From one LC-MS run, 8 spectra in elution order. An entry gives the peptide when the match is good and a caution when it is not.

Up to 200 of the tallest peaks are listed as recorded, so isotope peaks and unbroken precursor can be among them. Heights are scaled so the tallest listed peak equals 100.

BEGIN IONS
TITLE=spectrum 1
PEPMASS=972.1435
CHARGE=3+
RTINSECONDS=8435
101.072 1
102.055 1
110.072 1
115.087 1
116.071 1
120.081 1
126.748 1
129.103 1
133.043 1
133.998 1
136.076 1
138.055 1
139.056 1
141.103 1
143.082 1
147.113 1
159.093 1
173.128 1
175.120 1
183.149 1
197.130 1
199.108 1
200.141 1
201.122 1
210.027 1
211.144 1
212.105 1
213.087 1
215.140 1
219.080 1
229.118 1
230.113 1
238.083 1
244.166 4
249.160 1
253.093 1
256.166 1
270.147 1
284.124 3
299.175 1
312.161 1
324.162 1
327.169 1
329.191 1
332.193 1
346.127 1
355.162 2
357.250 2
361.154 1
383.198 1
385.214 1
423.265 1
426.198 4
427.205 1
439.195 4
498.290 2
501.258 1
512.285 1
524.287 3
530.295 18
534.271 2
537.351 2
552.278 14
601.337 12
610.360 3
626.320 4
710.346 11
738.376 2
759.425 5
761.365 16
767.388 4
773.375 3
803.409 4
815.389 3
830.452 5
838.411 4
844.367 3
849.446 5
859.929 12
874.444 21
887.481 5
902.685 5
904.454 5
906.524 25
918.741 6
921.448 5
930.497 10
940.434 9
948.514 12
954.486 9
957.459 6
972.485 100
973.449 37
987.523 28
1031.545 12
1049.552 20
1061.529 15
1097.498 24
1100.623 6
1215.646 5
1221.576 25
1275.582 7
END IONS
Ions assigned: immonium E = 102.06, immonium H = 110.07, y1-H2O = 129.10, immonium C(cam) = 133.04, y1 = 147.11, y2 = 244.17, TPA internal = 270.15, PAD internal = 284.12, b3 = 324.16, PADA internal = 355.16, y3 = 357.25, AAAM[Oxidation] internal = 361.15, PADAA internal = 426.20, PADAA internal 13C = 427.21, b4 = 439.20, PLSVT internal = 498.29, b5-H2O = 534.27, b5 = 552.28, y7 = 759.43, y8 = 830.45, b8 = 849.45, y9 = 887.48, b9-H2O = 930.50, b9 = 948.51, b10-H2O = 1031.55, b10 = 1049.55, y12 = 1221.58
Peptide: SVHDLPLSVTPADAAAM[Oxidation]C[Carbamidomethyl]SSGASESVLPK with an M+1 precursor (probable); or SVHDLPLSVTP[Oxidation]ADAAAMC[Carbamidomethyl]SSGASESVLPK with an M+1 precursor (outside chance)
Too few site-determining ions to place the modification firmly.
Molecular formula: C122H201N33O45S2
Protein match: Phospholipase/carboxylesterase (BN1205_058030, B9PX11)
Order not shown by the fragments: S1-H3, P6-S8, P11-M17, C18-S20, S23-V26

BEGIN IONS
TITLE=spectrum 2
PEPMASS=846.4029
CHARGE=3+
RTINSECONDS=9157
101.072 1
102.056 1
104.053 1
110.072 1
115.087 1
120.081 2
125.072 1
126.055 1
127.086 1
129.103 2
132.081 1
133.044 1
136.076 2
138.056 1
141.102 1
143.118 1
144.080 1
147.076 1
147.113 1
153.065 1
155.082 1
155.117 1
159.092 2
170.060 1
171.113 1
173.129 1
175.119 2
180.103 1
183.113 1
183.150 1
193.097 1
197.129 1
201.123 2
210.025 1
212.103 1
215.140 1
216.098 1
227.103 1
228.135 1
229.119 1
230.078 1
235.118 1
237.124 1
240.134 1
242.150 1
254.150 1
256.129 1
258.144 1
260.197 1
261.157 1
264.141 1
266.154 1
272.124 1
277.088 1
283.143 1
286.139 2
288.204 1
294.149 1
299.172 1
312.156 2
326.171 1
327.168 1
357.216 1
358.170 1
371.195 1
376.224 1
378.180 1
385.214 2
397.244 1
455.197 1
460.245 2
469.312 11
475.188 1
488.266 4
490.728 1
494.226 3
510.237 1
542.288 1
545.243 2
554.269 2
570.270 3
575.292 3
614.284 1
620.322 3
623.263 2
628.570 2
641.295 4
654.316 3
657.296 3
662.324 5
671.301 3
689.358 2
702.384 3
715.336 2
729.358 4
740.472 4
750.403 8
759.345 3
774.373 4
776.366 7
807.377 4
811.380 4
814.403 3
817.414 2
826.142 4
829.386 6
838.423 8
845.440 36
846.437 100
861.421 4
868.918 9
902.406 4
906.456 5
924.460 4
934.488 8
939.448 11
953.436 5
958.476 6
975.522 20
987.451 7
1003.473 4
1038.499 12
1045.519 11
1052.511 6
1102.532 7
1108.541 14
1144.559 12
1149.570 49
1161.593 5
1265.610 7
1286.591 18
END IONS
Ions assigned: a1 = 102.06, immonium M = 104.05, y1-H2O = 129.10, immonium C(cam) = 133.04, immonium Y = 136.08, y1 = 147.11, immonium W = 159.09, a2 = 201.12, b2 = 229.12, VPG internal = 254.15, b3 = 326.17, y4 = 460.25, PTM[Oxidation]E internal = 475.19, y9^2 = 575.29, y6-NH3 = 759.35, y6 = 776.37, y13-H2O^2 = 811.38, y14^2 = 868.92, y7 = 939.45, b17^2 = 1038.50, y8 = 1052.51, y9 = 1149.57
Peptide: EVPGWQ[Deamidated]TPTM[Oxidation]ELPLYC[Carbamidomethyl]RPTDK with an M+2 precursor (favoured); or EVPGWQTPTM[Oxidation]ELPLYC[Carbamidomethyl]RPTDK with an M+3 precursor (outside chance)
A deamidated peptide is hard to tell from a heavier isotope of the unmodified one.
Protein match: Putative splicesome-associated protein (BN1205_052520, B6KQ91)

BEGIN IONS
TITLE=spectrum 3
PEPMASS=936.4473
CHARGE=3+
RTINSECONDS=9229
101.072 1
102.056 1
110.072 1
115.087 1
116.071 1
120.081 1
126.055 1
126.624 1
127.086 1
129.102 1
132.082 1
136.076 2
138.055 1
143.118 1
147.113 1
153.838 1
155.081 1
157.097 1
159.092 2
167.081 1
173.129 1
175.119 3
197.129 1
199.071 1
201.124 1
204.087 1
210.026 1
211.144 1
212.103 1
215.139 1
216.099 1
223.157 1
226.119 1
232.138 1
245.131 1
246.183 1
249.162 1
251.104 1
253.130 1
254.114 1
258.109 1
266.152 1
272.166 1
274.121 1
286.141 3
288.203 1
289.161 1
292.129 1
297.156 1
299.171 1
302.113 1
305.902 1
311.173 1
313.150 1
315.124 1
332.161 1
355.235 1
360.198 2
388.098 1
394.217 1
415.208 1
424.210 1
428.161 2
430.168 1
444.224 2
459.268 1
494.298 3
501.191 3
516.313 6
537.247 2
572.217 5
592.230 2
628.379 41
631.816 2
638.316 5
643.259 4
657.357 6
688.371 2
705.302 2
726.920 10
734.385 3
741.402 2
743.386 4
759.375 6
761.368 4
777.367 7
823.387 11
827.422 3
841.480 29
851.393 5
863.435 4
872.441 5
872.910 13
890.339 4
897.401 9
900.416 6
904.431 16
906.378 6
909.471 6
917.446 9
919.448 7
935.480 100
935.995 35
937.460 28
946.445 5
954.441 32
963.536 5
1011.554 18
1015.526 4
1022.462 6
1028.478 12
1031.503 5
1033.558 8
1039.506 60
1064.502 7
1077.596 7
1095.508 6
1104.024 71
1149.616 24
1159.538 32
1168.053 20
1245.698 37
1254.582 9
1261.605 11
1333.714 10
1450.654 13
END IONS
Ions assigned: immonium Q = 101.07, immonium E = 102.06, immonium Y = 136.08, a2 = 143.12, immonium W = 159.09, y1 = 175.12, QE internal = 258.11, DW-CO internal = 274.12, b3 = 286.14, DW internal = 302.11, y6 = 628.38, y14^2 = 823.39, y8 = 872.44, y15^2 = 872.91, y16^2 = 954.44, y18^2 = 1039.51, y19-NH3^2 = 1095.51, y19^2 = 1104.02, y20-NH3^2 = 1159.54, y20^2 = 1168.05
Peptide: VADWQEGLYVENC[Carbamidomethyl]RDVEDPTALAR with an M+1 precursor (probable)
Molecular formula: C120H184N34O42S
Protein match: Capping protein alpha-like subunit, putative (BN1205_040000, B6KP49)
Order not shown by the fragments: V1-D3, G7-L8, E11-V16, E17-D18, P19-A23

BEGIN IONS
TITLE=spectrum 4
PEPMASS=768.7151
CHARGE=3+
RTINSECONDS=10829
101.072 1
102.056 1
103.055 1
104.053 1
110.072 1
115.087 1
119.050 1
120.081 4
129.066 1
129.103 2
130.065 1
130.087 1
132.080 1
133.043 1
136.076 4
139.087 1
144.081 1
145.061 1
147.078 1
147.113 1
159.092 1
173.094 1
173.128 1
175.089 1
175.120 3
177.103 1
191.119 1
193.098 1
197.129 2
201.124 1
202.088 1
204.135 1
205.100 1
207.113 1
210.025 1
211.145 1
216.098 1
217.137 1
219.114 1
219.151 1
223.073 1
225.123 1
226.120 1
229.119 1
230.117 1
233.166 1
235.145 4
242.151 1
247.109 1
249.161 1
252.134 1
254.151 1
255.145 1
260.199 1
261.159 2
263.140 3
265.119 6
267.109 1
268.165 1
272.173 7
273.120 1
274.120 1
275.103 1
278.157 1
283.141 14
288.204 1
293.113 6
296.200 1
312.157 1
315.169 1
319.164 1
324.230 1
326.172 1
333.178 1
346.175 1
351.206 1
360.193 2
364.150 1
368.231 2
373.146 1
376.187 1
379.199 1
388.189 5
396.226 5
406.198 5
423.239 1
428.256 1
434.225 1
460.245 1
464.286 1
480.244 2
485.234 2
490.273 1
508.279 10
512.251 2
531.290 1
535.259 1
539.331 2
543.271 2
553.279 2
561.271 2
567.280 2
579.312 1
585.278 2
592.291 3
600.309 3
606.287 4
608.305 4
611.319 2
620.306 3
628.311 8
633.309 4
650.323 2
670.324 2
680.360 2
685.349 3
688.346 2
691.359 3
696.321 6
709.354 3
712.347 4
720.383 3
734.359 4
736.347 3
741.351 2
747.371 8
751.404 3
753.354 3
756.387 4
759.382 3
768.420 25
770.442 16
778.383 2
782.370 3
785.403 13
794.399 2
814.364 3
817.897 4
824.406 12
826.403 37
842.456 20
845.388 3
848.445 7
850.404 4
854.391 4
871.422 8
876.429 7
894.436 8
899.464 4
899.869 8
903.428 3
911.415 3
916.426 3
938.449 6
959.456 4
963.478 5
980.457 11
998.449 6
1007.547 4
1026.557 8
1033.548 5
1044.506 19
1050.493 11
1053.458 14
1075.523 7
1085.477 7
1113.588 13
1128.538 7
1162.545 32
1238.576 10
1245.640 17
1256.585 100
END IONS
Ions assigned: immonium Q = 101.07, a1 = 102.06, immonium F = 120.08, y1-H2O = 129.10, y1-NH3 = 130.09, immonium Y = 136.08, y1 = 147.11, y2 = 204.14, VPG internal = 254.15, a2 = 265.12, b2-H2O = 275.10, PGQ internal = 283.14, b2 = 293.11, y3 = 319.16, LPD internal = 326.17, TFD internal = 364.15, b3-H2O = 388.19, PGQL internal = 396.23, b3 = 406.20, y8-H2O^2 = 485.23, b4-H2O = 535.26, PDGYK internal = 561.27, y5 = 567.28, PGQLPD internal = 608.31, y12^2 = 685.35, y6 = 696.32, y15-NH3^2 = 817.90, y7 = 824.41, y15^2 = 826.40, y9 = 1044.51, b18^2 = 1050.49, y11-H2O = 1238.58, y11 = 1256.59
Peptide: EYIFVPGQLPDGYKETFDGK with an M+1 precursor (probable)
Molecular formula: C108H155N23O33
Protein match: WD domain, G-beta repeat-containing protein (BN1205_076880, B9QBS0)
Order not shown by the fragments: E1-Y2, F4-V5, P6-Q8, P10-D11, G12-Y13, T16-F17

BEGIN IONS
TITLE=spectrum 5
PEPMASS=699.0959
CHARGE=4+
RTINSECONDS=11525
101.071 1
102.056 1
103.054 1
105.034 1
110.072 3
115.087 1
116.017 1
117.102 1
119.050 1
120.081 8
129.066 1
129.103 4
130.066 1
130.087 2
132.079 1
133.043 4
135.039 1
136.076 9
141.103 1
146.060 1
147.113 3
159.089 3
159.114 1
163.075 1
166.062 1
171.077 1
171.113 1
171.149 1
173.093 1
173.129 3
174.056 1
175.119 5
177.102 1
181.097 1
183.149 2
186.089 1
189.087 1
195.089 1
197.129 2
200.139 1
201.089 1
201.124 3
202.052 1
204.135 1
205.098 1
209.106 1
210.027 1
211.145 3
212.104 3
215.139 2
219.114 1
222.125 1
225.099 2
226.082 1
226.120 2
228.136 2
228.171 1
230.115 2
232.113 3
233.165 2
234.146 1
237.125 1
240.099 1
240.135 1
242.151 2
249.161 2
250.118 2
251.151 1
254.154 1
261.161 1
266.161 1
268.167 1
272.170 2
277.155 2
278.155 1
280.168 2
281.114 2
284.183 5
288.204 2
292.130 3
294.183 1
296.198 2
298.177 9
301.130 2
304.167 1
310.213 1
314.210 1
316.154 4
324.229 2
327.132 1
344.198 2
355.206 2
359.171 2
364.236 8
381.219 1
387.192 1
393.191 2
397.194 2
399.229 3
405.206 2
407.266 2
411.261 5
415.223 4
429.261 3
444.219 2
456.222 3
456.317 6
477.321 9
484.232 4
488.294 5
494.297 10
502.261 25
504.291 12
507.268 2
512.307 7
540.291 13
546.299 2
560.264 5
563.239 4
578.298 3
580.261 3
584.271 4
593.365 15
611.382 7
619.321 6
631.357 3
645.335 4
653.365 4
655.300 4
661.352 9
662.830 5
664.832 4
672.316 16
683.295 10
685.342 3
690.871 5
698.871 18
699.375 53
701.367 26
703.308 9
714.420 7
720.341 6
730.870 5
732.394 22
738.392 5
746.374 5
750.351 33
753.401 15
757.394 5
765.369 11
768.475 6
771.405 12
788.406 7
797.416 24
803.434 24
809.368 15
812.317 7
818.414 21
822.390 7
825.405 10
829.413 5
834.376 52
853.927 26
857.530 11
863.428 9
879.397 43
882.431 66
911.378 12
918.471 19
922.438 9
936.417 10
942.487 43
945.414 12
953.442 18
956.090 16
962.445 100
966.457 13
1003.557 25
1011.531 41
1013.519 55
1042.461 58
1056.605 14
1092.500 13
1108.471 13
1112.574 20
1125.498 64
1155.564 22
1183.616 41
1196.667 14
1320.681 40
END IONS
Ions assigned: immonium Q = 101.07, immonium H = 110.07, y1-H2O = 129.10, y1-NH3 = 130.09, immonium C(cam) = 133.04, y1 = 147.11, immonium W = 159.09, AVA internal = 242.15, y2-H2O = 266.16, b3-H2O = 280.17, LTV-H2O internal = 296.20, b3 = 298.18, LTV internal = 314.21, PLL internal = 324.23, y3 = 355.21, b4 = 411.26, b5-H2O = 494.30, y9^2 = 507.27, b5 = 512.31, y5 = 540.29, b6-H2O = 593.37, b6 = 611.38, y6 = 653.37, y14-H2O^2 = 730.87, b7-H2O = 753.40, b7 = 771.41, y16^2 = 825.41, y17^2 = 853.93, y18^2 = 882.43, y8 = 942.49, b20-NH3^2 = 953.44, y19^2 = 962.45, y9 = 1013.52, y10 = 1112.57, y11 = 1183.62, y12 = 1320.68
Peptide: SPLLTVC[Carbamidomethyl]VC[Carbamidomethyl]GGGNSAHAVAAW[Dioxidation]LGQAHK (probable)
Molecular formula: C119H189N37O37S2
Precursor mass error: +2.1 ppm
Protein match: NAD/NADP octopine/nopaline dehydrogenase, alpha-helical domain-containing protein (BN1205_083830, V4ZJ48)
Order not shown by the fragments: S1-L3, G12-A15, A20-W21, G23-Q24, A25-H26

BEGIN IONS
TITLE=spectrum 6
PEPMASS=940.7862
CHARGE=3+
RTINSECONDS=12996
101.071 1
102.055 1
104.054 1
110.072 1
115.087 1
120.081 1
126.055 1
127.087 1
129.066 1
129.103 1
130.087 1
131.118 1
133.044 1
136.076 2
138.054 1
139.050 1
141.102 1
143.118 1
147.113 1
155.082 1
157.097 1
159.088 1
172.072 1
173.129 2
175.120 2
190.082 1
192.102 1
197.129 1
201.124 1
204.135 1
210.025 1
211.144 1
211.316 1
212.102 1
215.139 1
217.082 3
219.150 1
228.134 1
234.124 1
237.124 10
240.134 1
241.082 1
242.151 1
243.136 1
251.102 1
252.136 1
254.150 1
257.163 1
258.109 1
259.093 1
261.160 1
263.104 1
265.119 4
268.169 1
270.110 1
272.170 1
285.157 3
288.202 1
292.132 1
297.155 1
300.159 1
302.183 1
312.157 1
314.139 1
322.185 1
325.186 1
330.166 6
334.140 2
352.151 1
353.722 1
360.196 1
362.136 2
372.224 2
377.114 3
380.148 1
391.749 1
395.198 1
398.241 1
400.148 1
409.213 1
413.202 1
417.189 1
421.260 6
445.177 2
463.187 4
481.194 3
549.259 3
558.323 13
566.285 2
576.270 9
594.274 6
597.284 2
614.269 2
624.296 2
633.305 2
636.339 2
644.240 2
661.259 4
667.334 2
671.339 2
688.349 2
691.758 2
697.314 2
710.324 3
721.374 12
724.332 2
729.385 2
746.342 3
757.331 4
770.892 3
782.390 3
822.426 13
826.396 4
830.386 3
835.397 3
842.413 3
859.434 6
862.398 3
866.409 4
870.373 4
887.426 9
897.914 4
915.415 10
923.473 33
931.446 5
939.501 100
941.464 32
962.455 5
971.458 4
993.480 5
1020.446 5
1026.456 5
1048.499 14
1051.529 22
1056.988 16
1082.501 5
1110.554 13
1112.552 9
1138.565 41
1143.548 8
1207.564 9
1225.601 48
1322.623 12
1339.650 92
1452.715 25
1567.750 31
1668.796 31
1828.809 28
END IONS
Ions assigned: immonium Q = 101.07, immonium E = 102.06, immonium H = 110.07, immonium F = 120.08, immonium C(cam) = 133.04, immonium Y = 136.08, GN internal = 172.07, y1 = 175.12, EL-CO internal = 215.14, SE internal = 217.08, NL internal = 228.13, a2 = 237.12, EL internal = 243.14, YS internal = 251.10, y2-NH3 = 257.16, b2 = 265.12, IGN internal = 285.16, SEL-H2O internal = 312.16, SEL internal = 330.17, b3-H2O = 334.14, b3 = 352.15, YSE-H2O internal = 362.14, C[Carbamidomethyl]TD internal = 377.11, YSE internal = 380.15, LIGN internal = 398.24, y3 = 421.26, b4-H2O = 463.19, b4 = 481.19, y4 = 558.32, a5 = 566.29, b5-H2O = 576.27, b5 = 594.27, y5 = 721.37, y6 = 822.43, y14-NH3^2 = 826.40, y7 = 923.47, y16-H2O^2 = 962.46, y16^2 = 971.46, y18-NH3^2 = 1048.50, y8 = 1051.53, y18^2 = 1056.99, y9 = 1138.57, y10-H2O = 1207.56, y10 = 1225.60, y11-NH3 = 1322.62, y11 = 1339.65, y12 = 1452.72, y13 = 1567.75, y14 = 1668.80, y15 = 1828.81
Peptide: TYSELIGNLC[Carbamidomethyl]TDINSSQTTYHFVR with an M+1 precursor (secure)
Molecular formula: C122H187N33O42S
Protein match: Probable ATP-dependent 6-phosphofructokinase (BN1205_090400, B6KFH7)
Order not shown by the fragments: T1-Y2, G7-N8, F22-V23

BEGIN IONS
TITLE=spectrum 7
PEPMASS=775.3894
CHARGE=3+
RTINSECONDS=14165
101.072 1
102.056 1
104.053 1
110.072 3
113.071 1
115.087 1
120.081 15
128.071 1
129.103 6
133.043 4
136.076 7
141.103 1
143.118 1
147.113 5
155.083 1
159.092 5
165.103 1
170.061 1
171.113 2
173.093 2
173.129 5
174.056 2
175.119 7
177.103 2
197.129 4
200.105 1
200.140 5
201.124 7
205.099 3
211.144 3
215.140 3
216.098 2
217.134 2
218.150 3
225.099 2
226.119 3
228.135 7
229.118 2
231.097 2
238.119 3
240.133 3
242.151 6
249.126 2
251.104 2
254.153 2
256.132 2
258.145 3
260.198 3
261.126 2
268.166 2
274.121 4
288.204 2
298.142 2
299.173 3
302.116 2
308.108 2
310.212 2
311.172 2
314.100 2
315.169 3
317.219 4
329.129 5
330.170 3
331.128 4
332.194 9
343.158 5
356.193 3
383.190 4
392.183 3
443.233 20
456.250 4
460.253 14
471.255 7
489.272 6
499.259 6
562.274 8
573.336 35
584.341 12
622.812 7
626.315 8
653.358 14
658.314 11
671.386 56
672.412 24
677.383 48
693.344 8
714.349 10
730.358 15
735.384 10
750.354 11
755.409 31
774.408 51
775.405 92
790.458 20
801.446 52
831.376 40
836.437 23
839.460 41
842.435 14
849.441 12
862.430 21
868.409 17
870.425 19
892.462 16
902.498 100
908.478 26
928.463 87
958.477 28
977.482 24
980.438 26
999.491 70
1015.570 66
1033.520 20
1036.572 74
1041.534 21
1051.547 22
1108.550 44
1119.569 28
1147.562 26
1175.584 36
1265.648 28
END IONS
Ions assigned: immonium Q = 101.07, immonium E = 102.06, immonium F = 120.08, y1-H2O = 129.10, immonium C(cam) = 133.04, y1 = 147.11, y2-H2O = 200.14, y2-NH3 = 201.12, y2 = 218.15, b2-H2O = 226.12, VGA internal = 228.14, SPA-H2O internal = 238.12, GAL internal = 242.15, SPA internal = 256.13, y3-NH3 = 315.17, PAC[Carbamidomethyl] internal = 329.13, y3 = 332.19, LQN internal = 356.19, b4-NH3 = 383.19, y4 = 460.25, b5 = 471.26, y5 = 573.34, b6 = 584.34, b7-H2O = 653.36, y6 = 672.41, y7 = 801.45, b9 = 839.46, y8 = 902.50, b10 = 999.49, y9 = 1015.57
Peptide: KDVGALSPAC[Carbamidomethyl]FC[Carbamidomethyl]LTEVLQNAK with an M+3 precursor (probable)
Molecular formula: C100H165N27O32S2
Protein match: Kelch motif domain-containing protein (BN1205_059110, A0A0F7UUP1)
Order not shown by the fragments: K1-A5, S7-A9, F11-C12

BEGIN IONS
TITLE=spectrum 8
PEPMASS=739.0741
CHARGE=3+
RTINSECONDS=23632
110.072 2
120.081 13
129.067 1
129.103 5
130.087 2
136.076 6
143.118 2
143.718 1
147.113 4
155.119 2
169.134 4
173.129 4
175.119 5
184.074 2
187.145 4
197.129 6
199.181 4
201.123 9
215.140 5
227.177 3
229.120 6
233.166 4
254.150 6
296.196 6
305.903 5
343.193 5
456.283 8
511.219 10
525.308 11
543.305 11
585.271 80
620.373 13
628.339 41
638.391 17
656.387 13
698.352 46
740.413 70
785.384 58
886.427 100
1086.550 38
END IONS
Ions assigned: immonium F = 120.08, y1-H2O = 129.10, y1-NH3 = 130.09, immonium Y = 136.08, y1 = 147.11, SL-CO internal = 173.13, a2 = 187.15, b2-H2O = 197.13, LI-CO internal = 199.18, SL internal = 201.12, b2 = 215.14, LI internal = 227.18, b3-H2O = 254.15, b5 = 456.28, y3-NH3 = 511.22, b6-H2O = 525.31, y4 = 585.27, b7-H2O = 638.39, y5 = 698.35, y6 = 785.38, y7 = 886.43, y9 = 1086.55
Peptide: LTGLASLIGGVFSLTSIGW[Dioxidation]YK (probable)
Molecular formula: C104H163N23O30
Precursor mass error: +3.1 ppm
Protein match: Major facilitator superfamily domain-containing protein (BN1205_011117, V4Z712)
Order not shown by the fragments: L1-T2, G3-A5, S6-F12, S13-L14, G18-Y20

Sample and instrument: Organisms in this study: Homo sapiens and Toxoplasma gondii RH. Recorded for this sample: strain: RH AP2XII-1 mAID / AP2XI-2 mAID; material: infected human foreskin fibroblast cells; genotype: AP2XII-1 and AP2XI-2 conditional double knockdown (auxin-inducible degron); treatment: indole-3-acetic acid (AP2 depletion); time: 48 h; medium: DMEM with 10% fetal bovine serum. Digestion: trypsin. Measured on Q Exactive HF.